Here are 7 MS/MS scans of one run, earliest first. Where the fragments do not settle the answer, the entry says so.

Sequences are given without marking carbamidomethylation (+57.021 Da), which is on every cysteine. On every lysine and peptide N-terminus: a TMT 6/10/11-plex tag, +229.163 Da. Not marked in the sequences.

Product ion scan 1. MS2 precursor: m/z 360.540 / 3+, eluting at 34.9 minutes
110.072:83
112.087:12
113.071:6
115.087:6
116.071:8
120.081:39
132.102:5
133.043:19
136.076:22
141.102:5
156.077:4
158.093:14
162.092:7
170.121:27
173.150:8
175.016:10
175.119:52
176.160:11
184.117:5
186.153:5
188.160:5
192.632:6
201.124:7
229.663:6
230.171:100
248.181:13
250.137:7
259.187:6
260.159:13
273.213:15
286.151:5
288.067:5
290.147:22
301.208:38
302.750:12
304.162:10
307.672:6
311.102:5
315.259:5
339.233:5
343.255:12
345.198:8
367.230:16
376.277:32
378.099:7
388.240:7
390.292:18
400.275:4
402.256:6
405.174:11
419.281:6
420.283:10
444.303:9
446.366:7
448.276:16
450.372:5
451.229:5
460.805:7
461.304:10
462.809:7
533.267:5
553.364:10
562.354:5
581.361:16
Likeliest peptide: no peptide assigned
Neutral mass: 1078.598 Da

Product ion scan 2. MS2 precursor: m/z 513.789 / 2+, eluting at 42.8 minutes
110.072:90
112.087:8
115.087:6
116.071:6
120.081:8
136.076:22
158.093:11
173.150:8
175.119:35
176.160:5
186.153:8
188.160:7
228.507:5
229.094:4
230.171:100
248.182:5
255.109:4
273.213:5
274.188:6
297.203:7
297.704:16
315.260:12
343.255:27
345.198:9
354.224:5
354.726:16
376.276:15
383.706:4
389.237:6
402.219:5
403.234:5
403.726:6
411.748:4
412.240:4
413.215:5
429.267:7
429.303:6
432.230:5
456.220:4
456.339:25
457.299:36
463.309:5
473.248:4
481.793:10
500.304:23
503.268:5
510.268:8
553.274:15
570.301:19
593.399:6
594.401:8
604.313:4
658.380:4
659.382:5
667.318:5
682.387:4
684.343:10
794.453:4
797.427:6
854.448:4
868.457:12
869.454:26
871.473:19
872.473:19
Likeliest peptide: LNPPSNR (55%)
Neutral mass: 1025.563 Da
Ion assignments: R-NH3 immonium = 112.087, y1-NH3 = 158.093, y1 = 175.119, intact tag = 230.171, a1 = 315.260, b1 = 343.255, a2 = 429.303, y4-NH3 = 456.220, b2 = 457.299, y4 = 473.248, y5-NH3 = 553.274, y5 = 570.301, y6-NH3 = 667.318, y6 = 684.343

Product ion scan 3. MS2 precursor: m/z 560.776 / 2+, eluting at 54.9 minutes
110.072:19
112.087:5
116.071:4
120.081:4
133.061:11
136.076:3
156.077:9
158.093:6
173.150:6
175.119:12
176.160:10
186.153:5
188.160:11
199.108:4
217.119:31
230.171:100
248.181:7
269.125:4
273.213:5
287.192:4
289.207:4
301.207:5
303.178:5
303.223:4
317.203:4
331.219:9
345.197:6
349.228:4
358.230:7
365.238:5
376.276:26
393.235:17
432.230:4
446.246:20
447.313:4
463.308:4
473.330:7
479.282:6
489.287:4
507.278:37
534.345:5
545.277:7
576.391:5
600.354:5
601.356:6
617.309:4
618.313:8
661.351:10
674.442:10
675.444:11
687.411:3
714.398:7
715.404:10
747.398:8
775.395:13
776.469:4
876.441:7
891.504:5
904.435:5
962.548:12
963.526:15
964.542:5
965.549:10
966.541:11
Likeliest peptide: unidentified
Neutral mass: 1119.537 Da

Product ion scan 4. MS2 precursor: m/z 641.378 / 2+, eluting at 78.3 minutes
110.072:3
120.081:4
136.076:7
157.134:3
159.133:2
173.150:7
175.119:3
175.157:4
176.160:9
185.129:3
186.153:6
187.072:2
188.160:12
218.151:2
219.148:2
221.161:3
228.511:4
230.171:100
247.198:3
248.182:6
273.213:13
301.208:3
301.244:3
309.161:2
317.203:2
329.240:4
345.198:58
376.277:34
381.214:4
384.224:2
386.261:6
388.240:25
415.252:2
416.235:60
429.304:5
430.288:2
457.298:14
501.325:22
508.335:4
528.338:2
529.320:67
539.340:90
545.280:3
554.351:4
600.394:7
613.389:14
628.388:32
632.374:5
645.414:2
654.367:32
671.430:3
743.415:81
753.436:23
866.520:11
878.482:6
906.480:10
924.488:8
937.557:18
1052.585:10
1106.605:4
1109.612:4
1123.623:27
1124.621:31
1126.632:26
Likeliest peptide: not identified
Neutral mass: 1280.741 Da

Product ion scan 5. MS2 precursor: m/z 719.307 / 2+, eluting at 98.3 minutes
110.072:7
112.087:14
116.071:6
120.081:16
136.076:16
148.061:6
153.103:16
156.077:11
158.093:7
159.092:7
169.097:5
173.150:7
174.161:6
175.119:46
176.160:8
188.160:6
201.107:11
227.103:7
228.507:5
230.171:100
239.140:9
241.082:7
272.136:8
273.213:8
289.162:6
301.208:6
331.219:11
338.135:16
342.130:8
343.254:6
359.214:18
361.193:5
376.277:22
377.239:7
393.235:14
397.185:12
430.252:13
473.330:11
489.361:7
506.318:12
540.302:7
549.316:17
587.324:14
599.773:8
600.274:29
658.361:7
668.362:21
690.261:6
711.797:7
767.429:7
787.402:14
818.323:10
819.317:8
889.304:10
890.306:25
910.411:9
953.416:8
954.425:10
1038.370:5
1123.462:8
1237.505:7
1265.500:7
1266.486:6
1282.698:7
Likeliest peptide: no confident match
Neutral mass: 1436.599 Da

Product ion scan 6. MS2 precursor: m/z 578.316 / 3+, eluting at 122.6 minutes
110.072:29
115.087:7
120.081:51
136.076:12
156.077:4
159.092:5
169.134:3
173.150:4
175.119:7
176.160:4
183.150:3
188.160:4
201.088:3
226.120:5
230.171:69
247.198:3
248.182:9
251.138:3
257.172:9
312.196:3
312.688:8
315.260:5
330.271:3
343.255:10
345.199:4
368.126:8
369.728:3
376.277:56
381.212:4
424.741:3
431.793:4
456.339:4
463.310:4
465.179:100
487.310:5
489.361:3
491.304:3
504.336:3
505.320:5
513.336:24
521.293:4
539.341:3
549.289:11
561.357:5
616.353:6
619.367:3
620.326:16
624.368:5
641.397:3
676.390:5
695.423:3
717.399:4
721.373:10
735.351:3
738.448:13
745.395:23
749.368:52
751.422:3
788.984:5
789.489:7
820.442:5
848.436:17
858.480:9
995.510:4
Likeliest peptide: no confident match
Neutral mass: 1731.926 Da

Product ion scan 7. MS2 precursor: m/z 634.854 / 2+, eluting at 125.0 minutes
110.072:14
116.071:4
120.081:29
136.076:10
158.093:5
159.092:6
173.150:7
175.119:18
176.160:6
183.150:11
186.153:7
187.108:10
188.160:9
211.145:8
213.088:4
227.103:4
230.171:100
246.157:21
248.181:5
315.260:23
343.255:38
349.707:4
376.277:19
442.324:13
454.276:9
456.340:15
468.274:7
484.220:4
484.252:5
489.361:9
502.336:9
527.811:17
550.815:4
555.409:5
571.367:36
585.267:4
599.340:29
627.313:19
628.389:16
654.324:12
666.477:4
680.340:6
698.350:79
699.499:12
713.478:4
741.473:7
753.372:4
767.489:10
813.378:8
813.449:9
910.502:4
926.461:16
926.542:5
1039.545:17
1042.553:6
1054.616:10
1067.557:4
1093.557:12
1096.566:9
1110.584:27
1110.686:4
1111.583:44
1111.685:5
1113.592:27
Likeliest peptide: IIDLSADHR (30%)
Neutral mass: 1267.693 Da
Ion assignments: H immonium = 110.072, y1-NH3 = 158.093, y1 = 175.119, intact tag = 230.171, a1 = 315.260, b1 = 343.255, b2 = 456.340, b3 = 571.367, y5 = 585.267, y6-H2O = 680.340, y6 = 698.350, y7 = 813.378, y8 = 926.461

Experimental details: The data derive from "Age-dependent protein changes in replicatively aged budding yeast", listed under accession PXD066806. The sample derives from Saccharomyces cerevisiae. Experimental condition: strain: BY4743 (diploid); material: isolated nuclei. The protease here was trypsin. Data acquired on Q Exactive.